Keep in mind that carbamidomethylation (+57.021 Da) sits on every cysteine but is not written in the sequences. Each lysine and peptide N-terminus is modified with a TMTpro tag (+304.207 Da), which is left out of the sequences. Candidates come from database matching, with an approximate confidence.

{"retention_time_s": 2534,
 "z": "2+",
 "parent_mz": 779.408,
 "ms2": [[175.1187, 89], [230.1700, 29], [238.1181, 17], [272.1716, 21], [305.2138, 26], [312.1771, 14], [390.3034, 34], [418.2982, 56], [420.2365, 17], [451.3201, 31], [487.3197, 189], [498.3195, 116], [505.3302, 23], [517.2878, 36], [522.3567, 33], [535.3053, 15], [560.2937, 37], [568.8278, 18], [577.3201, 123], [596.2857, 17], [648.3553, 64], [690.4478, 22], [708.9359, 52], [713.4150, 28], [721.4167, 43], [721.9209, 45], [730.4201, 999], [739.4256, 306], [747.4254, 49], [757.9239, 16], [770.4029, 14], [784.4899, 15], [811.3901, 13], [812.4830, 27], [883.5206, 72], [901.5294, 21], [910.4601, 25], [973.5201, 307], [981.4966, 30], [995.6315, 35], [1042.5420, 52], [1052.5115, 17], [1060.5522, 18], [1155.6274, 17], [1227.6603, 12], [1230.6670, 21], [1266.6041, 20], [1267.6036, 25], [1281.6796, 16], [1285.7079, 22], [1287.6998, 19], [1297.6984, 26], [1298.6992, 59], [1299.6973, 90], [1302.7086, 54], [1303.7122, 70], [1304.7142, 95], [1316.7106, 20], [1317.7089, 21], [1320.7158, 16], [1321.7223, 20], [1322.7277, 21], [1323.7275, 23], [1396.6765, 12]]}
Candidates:
- LS[Phospho]PEVAPPAHR (almost certain)
PTMs: phosphorylation on S2
Formula: C60[13C]7H110N17[15N]2O21P
Share of listed intensity explained: 58%
Protein match: Smad nuclear-interacting protein 1 (SNIP1, Q8TAD8)
Species: Homo sapiens
Order not fixed by the main ion series: P3-E4, P7-A9
Matched peaks:
y1: 175.1187
tag ion: 305.2138
y2: 312.1771
a1: 390.3034
b1: 418.2982
b2-H3PO4: 487.3197
y5-NH3: 560.2937
y5: 577.3201
y6: 648.3553
b4-H3PO4: 713.4150
precursor-H3PO4²⁺: 730.4201
y7: 747.4254
precursor-H2O²⁺: 770.4029
b4: 811.3901
b5-H3PO4: 812.4830
b6-H3PO4: 883.5206
b5: 910.4601
y9: 973.5201
b6: 981.4966
y10-H3PO4: 1042.5420

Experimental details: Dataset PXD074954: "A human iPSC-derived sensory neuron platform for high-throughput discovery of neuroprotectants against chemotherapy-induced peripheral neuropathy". This sample is of Homo sapiens origin. Experimental condition: run type: fraction series; extract: Fe-NTA phosphopeptide enrichment; fraction: 21. enzyme=trypsin. For these measurements the instrument was Orbitrap Ascend and fragmentation was done by HCD.